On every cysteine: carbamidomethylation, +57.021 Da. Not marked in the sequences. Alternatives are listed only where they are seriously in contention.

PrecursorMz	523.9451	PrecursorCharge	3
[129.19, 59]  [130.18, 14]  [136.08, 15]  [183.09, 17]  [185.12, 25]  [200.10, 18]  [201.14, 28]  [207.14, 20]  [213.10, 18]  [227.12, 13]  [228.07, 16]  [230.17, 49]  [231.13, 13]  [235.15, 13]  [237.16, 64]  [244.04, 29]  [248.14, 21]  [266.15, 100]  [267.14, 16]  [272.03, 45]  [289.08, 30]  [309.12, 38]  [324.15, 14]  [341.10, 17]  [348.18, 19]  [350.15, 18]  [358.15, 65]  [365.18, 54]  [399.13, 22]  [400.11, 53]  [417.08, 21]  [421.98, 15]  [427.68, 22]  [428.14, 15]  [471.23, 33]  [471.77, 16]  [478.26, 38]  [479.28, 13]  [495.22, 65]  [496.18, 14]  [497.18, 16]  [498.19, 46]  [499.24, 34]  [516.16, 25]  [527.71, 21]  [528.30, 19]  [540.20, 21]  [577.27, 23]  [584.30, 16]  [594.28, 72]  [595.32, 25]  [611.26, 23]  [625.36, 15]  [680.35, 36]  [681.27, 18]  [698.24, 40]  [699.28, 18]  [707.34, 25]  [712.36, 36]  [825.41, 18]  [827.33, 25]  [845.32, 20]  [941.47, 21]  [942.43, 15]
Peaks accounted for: 230.17 y2 | 358.15 y3 | 495.22 y4 | 248.14 y4²⁺ | 594.28 y5 | 707.34 y6 | 427.68 y7²⁺ | 941.47 y8 | 471.23 y8²⁺ | 527.71 y9²⁺ | 289.08 b2 | 417.08 b3 | 516.16 b4 | 341.10 y3-NH3 | 272.03 b2-NH3 | 399.13 b3-H2O | 400.11 b3-NH3 | 498.19 b4-H2O | 611.26 b5-H2O | 845.32 b7-H2O | 577.27 y10²⁺ or y5-NH3 | 496.18 y4 iso1 | 595.32 y5 iso1 | 942.43 y8 iso1
Top candidate: QCQVLSFIVHKPN (prob. 99%)
Molecular formula: C70H112N20O19S
Calculated monoisotopic mass: 1568.8133 Da
Precursor error: +0.1 ppm
Matched intensity: 43%
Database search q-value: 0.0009
Order not fixed by the main ion series: Q1-C2, P12-N13

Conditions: Source organism: Trichodesmium erythraeum IMS101. The sample: strain: IMS101. Cleavage enzyme: trypsin. Mass spectrometer: Orbitrap Fusion. MS2 resolution: low (0.5 m/z tolerance).